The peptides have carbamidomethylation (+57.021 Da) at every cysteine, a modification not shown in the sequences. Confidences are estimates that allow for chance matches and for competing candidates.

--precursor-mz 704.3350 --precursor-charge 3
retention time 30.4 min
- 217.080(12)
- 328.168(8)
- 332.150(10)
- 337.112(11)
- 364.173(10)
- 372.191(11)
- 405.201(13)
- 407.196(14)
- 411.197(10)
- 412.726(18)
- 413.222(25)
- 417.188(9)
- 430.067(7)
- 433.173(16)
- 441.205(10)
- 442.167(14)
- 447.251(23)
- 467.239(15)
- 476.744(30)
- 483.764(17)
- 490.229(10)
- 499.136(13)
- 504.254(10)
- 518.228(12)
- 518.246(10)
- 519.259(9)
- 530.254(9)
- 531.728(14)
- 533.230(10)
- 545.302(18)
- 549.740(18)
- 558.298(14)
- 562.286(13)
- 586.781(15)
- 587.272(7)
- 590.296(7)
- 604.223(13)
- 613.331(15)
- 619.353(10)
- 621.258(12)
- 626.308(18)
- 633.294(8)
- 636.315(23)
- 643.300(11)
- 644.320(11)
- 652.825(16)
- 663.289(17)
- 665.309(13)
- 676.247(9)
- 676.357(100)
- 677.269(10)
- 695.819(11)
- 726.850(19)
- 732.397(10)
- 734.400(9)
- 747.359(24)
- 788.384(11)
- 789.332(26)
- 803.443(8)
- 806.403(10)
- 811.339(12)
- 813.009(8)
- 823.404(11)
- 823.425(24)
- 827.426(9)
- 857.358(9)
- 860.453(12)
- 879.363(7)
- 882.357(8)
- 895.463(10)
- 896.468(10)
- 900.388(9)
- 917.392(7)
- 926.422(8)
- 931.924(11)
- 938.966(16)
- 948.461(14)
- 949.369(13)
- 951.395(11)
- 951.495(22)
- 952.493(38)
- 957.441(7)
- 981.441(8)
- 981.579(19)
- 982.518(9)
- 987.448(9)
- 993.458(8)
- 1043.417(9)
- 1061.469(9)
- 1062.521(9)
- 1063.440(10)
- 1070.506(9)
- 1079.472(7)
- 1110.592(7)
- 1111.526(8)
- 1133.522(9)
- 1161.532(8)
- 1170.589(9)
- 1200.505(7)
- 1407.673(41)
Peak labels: y5 (447.251) | y7 (676.357) | y8 (823.425) | y10 (951.495) | b2 (217.080) | b7 (789.332) | b8 (917.392) | y6-NH3 (558.298) | y8-NH3 (806.403) | y10-H2O^2+ (467.239) | y14-H2O^2+ (652.825) | y19-H2O^2+ (938.966) | b10-H2O (1043.417) | b12-NH3 (1200.505)
Top hit: TDTDINEQSGVGAFTQGGVSK
Conf.: highly likely
PTMs: none
Elemental formula: C87H139N25O36
Mass error: +0.8 ppm
Source protein: Outer membrane protein oprM (CCNA_03299, A0A0H3CB93)
Protein positions: 129-149
Taxon: Caulobacter vibrioides
Precursor neutral mass: 2109.983 Da
Order not fixed by the main ion series: T1-D2, T3-E7, S9-V11, G12-A13, T15-Q16, G17-K21

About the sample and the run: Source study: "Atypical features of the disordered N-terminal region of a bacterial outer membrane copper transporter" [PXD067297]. Source species: Caulobacter vibrioides NA1000. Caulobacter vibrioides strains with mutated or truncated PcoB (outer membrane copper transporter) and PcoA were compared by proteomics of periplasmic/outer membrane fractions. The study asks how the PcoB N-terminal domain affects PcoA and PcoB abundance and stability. Sample conditions: strain: NA1000; medium: PYE. Digestion was done with trypsin. Measurements were performed with timsTOF Pro as the instrument.